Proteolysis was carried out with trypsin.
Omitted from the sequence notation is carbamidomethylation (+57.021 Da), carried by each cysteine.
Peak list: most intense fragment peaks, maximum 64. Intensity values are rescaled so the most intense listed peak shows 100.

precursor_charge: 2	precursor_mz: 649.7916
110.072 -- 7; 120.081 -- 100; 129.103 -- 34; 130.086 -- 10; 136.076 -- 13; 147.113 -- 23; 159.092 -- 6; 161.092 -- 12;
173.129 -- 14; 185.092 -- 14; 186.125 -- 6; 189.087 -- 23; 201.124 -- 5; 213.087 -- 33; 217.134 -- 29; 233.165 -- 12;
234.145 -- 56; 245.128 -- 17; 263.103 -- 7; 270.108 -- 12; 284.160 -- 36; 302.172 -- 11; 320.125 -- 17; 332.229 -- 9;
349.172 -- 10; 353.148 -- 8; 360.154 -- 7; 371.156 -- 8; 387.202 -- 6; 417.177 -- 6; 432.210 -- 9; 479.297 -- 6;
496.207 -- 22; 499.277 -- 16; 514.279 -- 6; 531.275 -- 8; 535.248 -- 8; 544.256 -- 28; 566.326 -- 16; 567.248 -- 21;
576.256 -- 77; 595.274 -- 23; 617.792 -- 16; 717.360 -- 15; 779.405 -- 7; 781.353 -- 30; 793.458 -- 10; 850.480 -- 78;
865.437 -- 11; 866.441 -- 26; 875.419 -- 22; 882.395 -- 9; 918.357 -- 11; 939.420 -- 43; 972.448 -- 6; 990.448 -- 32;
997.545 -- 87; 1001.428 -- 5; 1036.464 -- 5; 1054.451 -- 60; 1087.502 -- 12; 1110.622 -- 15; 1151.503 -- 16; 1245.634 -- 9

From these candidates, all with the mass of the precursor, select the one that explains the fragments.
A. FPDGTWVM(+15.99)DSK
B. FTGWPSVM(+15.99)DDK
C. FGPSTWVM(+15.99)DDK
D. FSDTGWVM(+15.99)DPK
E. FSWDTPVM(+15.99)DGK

A = FPDGTWVM(+15.99)DSK. Looking at matched b and y ions, we get 14 for A, 3 for B, 3 for C, 3 for D and 3 for E.

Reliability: 0.99
Marked peaks: 120.081 -> immonium F; 576.256 -> y10^2; 1054.451 -> y9; 234.145 -> y2; 939.420 -> y8; 129.103 -> y1-H2O; 213.087 -> int(PD); 990.448 -> y9-CH4SO; 781.353 -> y6; 217.134 -> a2; 544.256 -> y10-CH4SO^2; 595.274 -> y5; 147.113 -> y1; 496.207 -> y4; 875.419 -> y8-CH4SO; 567.248 -> y10-H2O^2; 245.128 -> b2; 617.792 -> p-CH4SO^2; 1151.503 -> y10; 717.360 -> y6-CH4SO; 185.092 -> int(PD-CO); 270.108 -> int(PDG); 1087.502 -> y10-CH4SO; 130.086 -> y1-NH3; 349.172 -> y3; 432.210 -> y4-CH4SO; 882.395 -> y7; 371.156 -> int(PDGT); 531.275 -> y5-CH4SO; 360.154 -> b3; 387.202 -> int(TWV); 159.092 -> immonium W; 417.177 -> b4
Probable second peptide in the scan: TSLFGNLSFGKK (2+), giving 189.087 -> b2; 302.172 -> b3; 332.229 -> y3; 479.297 -> y4; 566.326 -> y5; 793.458 -> y7; 850.480 -> y8; 997.545 -> y9; 1110.622 -> y10